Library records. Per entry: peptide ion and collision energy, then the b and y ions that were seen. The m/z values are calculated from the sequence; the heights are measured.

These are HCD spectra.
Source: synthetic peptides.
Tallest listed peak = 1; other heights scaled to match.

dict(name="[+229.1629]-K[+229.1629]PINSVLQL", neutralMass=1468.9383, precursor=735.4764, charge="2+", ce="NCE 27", mz=np.array([260.160, 373.245, 456.308, 499.824, 549.358, 587.428, 605.900, 669.929, 797.565, 883.525, 911.608, 998.640, 1097.708, 1210.792]), I=np.array([0.11, 0.06, 0.02, 0.07, 0.35, 0.12, 0.70, 1.00, 0.01, 0.05, 0.01, 0.01, 0.08, 0.12]), label=["y2", "y3", "b4++", "b5++", "b6++", "b1", "b7++", "b8++", "b3", "y8", "b4", "b5", "b6", "b7"])

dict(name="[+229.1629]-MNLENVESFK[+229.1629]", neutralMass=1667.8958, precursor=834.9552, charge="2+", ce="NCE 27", mz=np.array([361.211, 376.276, 475.254, 523.344, 588.338, 610.376, 717.380, 739.419, 831.423, 838.487, 930.492, 952.530, 1059.534, 1081.573, 1146.566, 1194.657, 1293.635, 1308.700]), I=np.array([0.73, 0.75, 0.61, 0.34, 0.51, 1.00, 0.85, 0.79, 0.52, 0.32, 0.57, 0.71, 0.68, 0.53, 0.27, 0.26, 0.20, 0.53]), label=["b1", "y1", "b2", "y2", "b3", "y3", "b4", "y4", "b5", "y5", "b6", "y6", "b7", "y7", "b8", "y8", "b9", "y9"])

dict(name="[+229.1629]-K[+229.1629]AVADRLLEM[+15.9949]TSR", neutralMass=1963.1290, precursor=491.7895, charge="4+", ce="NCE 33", mz=np.array([175.119, 262.151, 294.218, 329.736, 363.199, 367.238, 376.684, 379.270, 404.932, 414.789, 442.627, 472.302, 485.641, 510.234, 511.277, 534.653, 568.336, 597.346, 639.277, 689.361, 752.361, 865.445]), I=np.array([0.52, 0.36, 0.22, 0.13, 0.17, 0.36, 0.03, 0.28, 0.08, 0.16, 0.08, 1.00, 0.56, 0.12, 0.18, 0.10, 0.08, 0.14, 0.14, 0.10, 0.08, 0.03]), label=["y1", "y2", "b1++", "b2++", "y3", "b6+++", "y6++", "b3++", "b7+++", "b4++", "b8+++", "b5++", "b9+++", "y4", "y8++", "b10+++", "b11+++", "b12+++", "y5", "y12++", "y6", "y7"])